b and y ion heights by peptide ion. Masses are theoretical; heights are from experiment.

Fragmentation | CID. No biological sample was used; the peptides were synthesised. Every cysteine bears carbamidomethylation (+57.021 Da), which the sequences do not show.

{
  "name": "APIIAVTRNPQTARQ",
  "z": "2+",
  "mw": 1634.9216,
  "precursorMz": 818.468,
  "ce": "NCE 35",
  "m_z": [282.181, 374.215, 395.265, 466.302, 475.262, 565.371, 585.821, 621.339, 666.419, 677.881, 700.374, 734.423, 745.434, 782.950, 822.520, 936.562, 1161.674, 1262.722, 1333.759],
  "ab": [0.043, 0.022, 0.109, 0.087, 0.043, 0.065, 0.043, 0.043, 0.043, 0.043, 0.348, 0.022, 1.000, 0.043, 0.087, 0.304, 0.087, 0.065, 0.087],
  "label": ["b3", "y3", "b4", "b5", "y4", "b6", "y10²⁺", "y11²⁺", "b7", "y12²⁺", "y6", "y13²⁺", "b14²⁺", "y14²⁺", "b8", "b9", "b11", "b12", "b13"]
}

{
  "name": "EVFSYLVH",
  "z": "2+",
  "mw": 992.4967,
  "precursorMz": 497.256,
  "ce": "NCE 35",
  "m_z": [156.077, 229.118, 255.145, 368.229, 376.187, 383.200, 463.219, 531.293, 618.325, 739.366, 765.393],
  "ab": [0.120, 0.120, 0.250, 1.000, 0.030, 0.970, 0.020, 0.670, 0.730, 0.010, 0.470],
  "label": ["y1", "b2", "y2", "y3", "b3", "y6²⁺", "b4", "y4", "y5", "b6", "y6"]
}

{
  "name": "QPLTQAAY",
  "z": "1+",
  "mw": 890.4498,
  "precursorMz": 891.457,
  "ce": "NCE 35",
  "m_z": [339.203, 440.250, 452.214, 553.262, 568.309, 639.346, 666.346, 710.383, 763.398],
  "ab": [0.037, 0.185, 0.074, 0.148, 0.148, 0.407, 0.074, 1.000, 0.074],
  "label": ["b3", "b4", "y4", "y5", "b5", "b6", "y6", "b7", "y7"]
}

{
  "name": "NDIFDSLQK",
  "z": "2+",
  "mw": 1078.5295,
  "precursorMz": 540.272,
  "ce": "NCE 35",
  "m_z": [230.077, 275.171, 343.161, 425.737, 475.287, 483.251, 490.230, 590.314, 605.257, 737.383, 805.373, 850.467, 933.431, 965.494],
  "ab": [0.150, 0.010, 0.510, 0.030, 0.070, 0.020, 0.070, 0.190, 0.030, 1.000, 0.020, 0.330, 0.040, 0.010],
  "label": ["b2", "y2", "b3", "y7²⁺", "y4", "y8²⁺", "b4", "y5", "b5", "y6", "b7", "y7", "b8", "y8"]
}

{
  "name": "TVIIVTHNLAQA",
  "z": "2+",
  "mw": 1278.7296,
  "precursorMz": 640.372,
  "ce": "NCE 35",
  "m_z": [201.123, 218.114, 289.151, 427.292, 496.300, 516.278, 526.360, 531.819, 540.314, 595.848, 653.337, 754.384, 764.466, 853.453, 878.509, 966.537, 991.594, 1062.631],
  "ab": [0.030, 0.060, 0.050, 0.020, 0.060, 0.010, 0.020, 0.220, 0.090, 1.000, 0.010, 0.040, 0.020, 0.040, 0.030, 0.020, 0.270, 0.400],
  "label": ["b2", "y2", "y3", "b4", "b9²⁺", "y5", "b5", "b10²⁺", "y10²⁺", "b11²⁺", "y6", "y7", "b7", "y8", "b8", "y9", "b9", "b10"]
}

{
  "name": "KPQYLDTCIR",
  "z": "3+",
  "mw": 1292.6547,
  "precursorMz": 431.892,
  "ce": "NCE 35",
  "m_z": [175.119, 226.155, 275.144, 288.203, 315.684, 332.658, 354.214, 373.198, 389.200, 423.721, 448.234, 503.737, 517.277, 534.761, 549.281, 560.279, 630.361, 664.308, 745.388],
  "ab": [0.143, 0.214, 0.286, 0.357, 0.286, 0.286, 0.143, 0.714, 0.071, 0.571, 0.428, 0.286, 1.000, 0.071, 0.428, 0.143, 0.428, 0.500, 0.214],
  "label": ["y1", "b2", "y4²⁺", "y2", "b5²⁺", "y5²⁺", "b3", "b6²⁺", "y6²⁺", "b7²⁺", "y3", "b8²⁺", "b4", "y8²⁺", "y4", "b9²⁺", "b5", "y5", "b6"]
}

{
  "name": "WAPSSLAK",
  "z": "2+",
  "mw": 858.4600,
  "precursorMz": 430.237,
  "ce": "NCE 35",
  "m_z": [218.150, 258.124, 301.679, 331.234, 505.298, 602.351, 642.325, 673.388],
  "ab": [0.116, 0.319, 0.101, 0.130, 0.014, 1.000, 0.029, 0.043],
  "label": ["y2", "b2", "y6²⁺", "y3", "y5", "y6", "b6", "y7"]
}

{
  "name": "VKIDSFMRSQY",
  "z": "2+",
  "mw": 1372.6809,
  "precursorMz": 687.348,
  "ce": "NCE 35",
  "m_z": [228.171, 341.255, 342.660, 397.172, 411.215, 456.282, 532.781, 543.314, 553.273, 573.766, 596.811, 637.814, 821.423, 831.382, 918.414, 977.524, 1033.441, 1064.556, 1146.525, 1192.614],
  "ab": [0.110, 0.100, 0.020, 0.020, 0.040, 0.160, 0.010, 0.040, 0.150, 0.020, 0.710, 0.420, 0.080, 0.190, 0.510, 0.130, 0.630, 0.050, 1.000, 0.010],
  "label": ["b2", "b3", "y5²⁺", "y3", "b7²⁺", "b4", "b9²⁺", "b5", "y4", "y9²⁺", "b10²⁺", "y10²⁺", "b7", "y6", "y7", "b8", "y8", "b9", "y9", "b10"]
}

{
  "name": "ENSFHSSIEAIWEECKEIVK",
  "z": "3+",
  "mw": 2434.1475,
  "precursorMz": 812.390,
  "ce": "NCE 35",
  "m_z": [244.093, 246.181, 308.130, 331.125, 359.265, 388.720, 395.162, 453.242, 478.193, 488.308, 516.225, 517.763, 551.744, 608.286, 610.803, 615.252, 616.403, 667.345, 701.325, 702.284, 702.863, 765.847, 767.385, 776.433, 789.316, 823.927, 830.368, 867.443, 902.400, 905.476, 910.959, 974.431, 979.488, 1031.443, 1034.519, 1038.952, 1053.022, 1095.494, 1096.538, 1102.480, 1145.028, 1153.560, 1215.564, 1220.598, 1333.682, 1401.643, 1404.719, 1530.686],
  "ab": [0.013, 0.025, 0.013, 0.025, 0.089, 0.013, 0.013, 0.038, 0.038, 0.101, 0.025, 0.051, 0.051, 0.038, 0.418, 0.076, 0.101, 0.152, 0.076, 0.101, 0.190, 0.089, 0.139, 0.392, 0.139, 0.038, 0.025, 0.329, 0.076, 0.228, 1.000, 0.038, 0.861, 0.139, 0.304, 0.177, 0.304, 0.139, 0.291, 0.152, 0.253, 0.051, 0.152, 0.392, 0.063, 0.051, 0.013, 0.013],
  "label": ["b2", "y2", "b5²⁺", "b3", "y3", "y6²⁺", "b7²⁺", "y7²⁺", "b4", "y4", "b9²⁺", "y8²⁺", "b10²⁺", "b11²⁺", "y9²⁺", "b5", "y5", "y10²⁺", "b12²⁺", "b6", "y11²⁺", "b13²⁺", "y12²⁺", "y6", "b7", "y13²⁺", "b14²⁺", "y14²⁺", "b8", "y7", "y15²⁺", "b16²⁺", "y16²⁺", "b9", "y8", "b17²⁺", "y17²⁺", "b18²⁺", "y18²⁺", "b10", "b19²⁺", "y19²⁺", "b11", "y9", "y10", "b12", "y11", "b13"]
}

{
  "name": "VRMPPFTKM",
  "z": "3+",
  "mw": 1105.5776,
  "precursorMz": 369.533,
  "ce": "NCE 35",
  "m_z": [128.592, 150.058, 190.104, 194.112, 242.639, 256.177, 278.153, 291.165, 312.165, 360.691, 364.699, 379.201, 387.217, 415.223, 426.211, 479.271, 484.270, 504.262, 526.269, 623.322, 720.375],
  "ab": [0.050, 0.038, 0.012, 0.112, 0.488, 0.162, 0.050, 0.650, 0.075, 0.462, 0.038, 0.612, 1.000, 0.050, 0.125, 0.100, 0.225, 0.050, 0.962, 0.387, 0.012],
  "label": ["b2²⁺", "y1", "y3²⁺", "b3²⁺", "b4²⁺", "b2", "y2", "b5²⁺", "y5²⁺", "y6²⁺", "b6²⁺", "y3", "b3", "b7²⁺", "y7²⁺", "b8²⁺", "b4", "y8²⁺", "y4", "y5", "y6"]
}

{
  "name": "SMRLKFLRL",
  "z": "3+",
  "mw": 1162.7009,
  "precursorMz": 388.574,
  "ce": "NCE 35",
  "m_z": [132.102, 219.080, 244.636, 274.681, 288.203, 308.684, 338.729, 375.181, 382.218, 401.287, 438.760, 473.321, 488.265, 516.810, 538.842, 548.355, 616.360],
  "ab": [0.073, 0.055, 0.018, 0.436, 0.182, 0.182, 0.091, 0.236, 0.309, 0.563, 0.018, 0.400, 0.273, 0.600, 0.273, 1.000, 0.345],
  "label": ["y1", "b2", "b4²⁺", "y4²⁺", "y2", "b5²⁺", "y5²⁺", "b3", "b6²⁺", "y3", "b7²⁺", "y7²⁺", "b4", "b8²⁺", "y8²⁺", "y4", "b5"]
}

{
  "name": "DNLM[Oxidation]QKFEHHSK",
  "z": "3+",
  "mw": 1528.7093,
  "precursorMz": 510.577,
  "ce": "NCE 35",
  "m_z": [230.077, 234.145, 254.635, 319.156, 343.161, 371.204, 373.679, 392.690, 447.213, 456.738, 490.197, 520.767, 580.264, 594.285, 618.255, 637.305, 648.793, 650.827, 692.309, 707.848, 746.350, 784.374, 893.419, 1022.461],
  "ab": [0.260, 0.060, 0.070, 0.010, 0.090, 0.070, 0.090, 0.150, 0.040, 0.100, 0.830, 0.060, 0.070, 0.670, 0.190, 0.110, 0.120, 1.000, 0.290, 0.110, 0.040, 0.120, 0.020, 0.020],
  "label": ["b2", "y2", "y4²⁺", "y5²⁺", "b3", "y3", "b6²⁺", "y6²⁺", "b7²⁺", "y7²⁺", "b4", "y8²⁺", "b9²⁺", "y9²⁺", "b5", "y5", "b10²⁺", "y10²⁺", "b11²⁺", "y11²⁺", "b6", "y6", "b7", "b8"]
}